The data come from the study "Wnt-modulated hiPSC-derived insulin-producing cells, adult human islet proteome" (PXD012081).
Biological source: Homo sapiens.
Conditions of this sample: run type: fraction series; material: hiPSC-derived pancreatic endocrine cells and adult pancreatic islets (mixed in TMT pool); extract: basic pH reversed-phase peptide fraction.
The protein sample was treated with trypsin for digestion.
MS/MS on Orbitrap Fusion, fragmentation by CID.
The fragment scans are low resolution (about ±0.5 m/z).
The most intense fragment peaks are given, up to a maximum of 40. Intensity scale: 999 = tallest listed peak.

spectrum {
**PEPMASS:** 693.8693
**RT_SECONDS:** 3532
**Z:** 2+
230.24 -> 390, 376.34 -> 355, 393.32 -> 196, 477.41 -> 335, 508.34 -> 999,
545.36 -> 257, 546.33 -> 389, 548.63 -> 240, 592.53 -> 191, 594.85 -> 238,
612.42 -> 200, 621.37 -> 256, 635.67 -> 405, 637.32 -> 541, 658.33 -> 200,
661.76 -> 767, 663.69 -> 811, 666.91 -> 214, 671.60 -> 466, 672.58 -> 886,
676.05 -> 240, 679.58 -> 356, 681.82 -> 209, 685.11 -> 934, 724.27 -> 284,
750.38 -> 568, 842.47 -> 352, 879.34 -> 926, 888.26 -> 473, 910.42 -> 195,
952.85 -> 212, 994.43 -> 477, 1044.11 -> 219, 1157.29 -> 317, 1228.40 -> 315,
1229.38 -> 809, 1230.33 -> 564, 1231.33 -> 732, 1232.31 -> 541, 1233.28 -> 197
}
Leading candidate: (+229.16)-YDESWTK(+229.16)
Confidence in the match: 0.99
Modified residues: a TMT 6/10/11-plex tag on the N-terminus and a TMT 6/10/11-plex tag on K7 | Molecular formula: C58[13C]8H97N11[15N]2O19 | Share of listed intensity explained: 38% | Cleavages seen: 6 of 6 | Protein's organism: Homo sapiens | Stretches of unproven order: none
Ions assigned: 376.34: y1 +K(+229.16), 477.41: y2 +T, 663.69: y3 +W, 750.38: y4 +S, 879.34: y5 +E, 994.43: y6 +D, 393.32: b1 +(+229.16)-Y, 508.34: b2 +D, 637.32: b3 +E, 724.27: b4 +S, 910.42: b5 +W, 685.11: p-H2O 2+